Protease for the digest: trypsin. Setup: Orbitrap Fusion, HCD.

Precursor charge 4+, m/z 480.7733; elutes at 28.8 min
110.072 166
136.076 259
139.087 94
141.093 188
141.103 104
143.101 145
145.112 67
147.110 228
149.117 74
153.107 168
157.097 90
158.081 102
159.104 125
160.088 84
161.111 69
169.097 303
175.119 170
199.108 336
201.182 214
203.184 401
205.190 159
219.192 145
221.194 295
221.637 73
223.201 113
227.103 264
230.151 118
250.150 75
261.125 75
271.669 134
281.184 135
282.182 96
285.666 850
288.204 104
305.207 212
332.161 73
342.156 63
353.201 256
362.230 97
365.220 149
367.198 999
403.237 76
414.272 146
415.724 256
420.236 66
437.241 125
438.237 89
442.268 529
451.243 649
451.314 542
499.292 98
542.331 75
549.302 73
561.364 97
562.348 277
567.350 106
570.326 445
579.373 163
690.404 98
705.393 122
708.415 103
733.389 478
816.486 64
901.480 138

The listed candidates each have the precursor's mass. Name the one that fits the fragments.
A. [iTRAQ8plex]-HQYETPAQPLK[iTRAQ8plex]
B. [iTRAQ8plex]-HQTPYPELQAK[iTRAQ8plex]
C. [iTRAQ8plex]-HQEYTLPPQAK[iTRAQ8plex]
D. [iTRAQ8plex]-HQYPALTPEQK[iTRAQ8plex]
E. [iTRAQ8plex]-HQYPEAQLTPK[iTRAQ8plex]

The answer is [iTRAQ8plex]-HQYPALTPEQK[iTRAQ8plex], option D. How many b and y ions match? 7 for A, 5 for B, 5 for C, 13 for D and 8 for E.

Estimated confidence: near certain, 99%
What each peak is:
imm H	110.072
imm Y	136.076
internal PA-CO	141.103
internal PA	169.097
internal TP	199.108
b1++	221.637
internal PE	227.103
internal PAL	282.182
b2++	285.666
b3++	367.198
y4++	403.237
a1+	414.272
b4++	415.724
b1+	442.268
b5++	451.243
y1+	451.314
a2+	542.331
b7-H2O++	549.302
y2-H2O+	561.364
y2-NH3+	562.348
b2+	570.326
y2+	579.373
y3-H2O+	690.404
a3+	705.393
y3+	708.415
b3+	733.389
b5+	901.480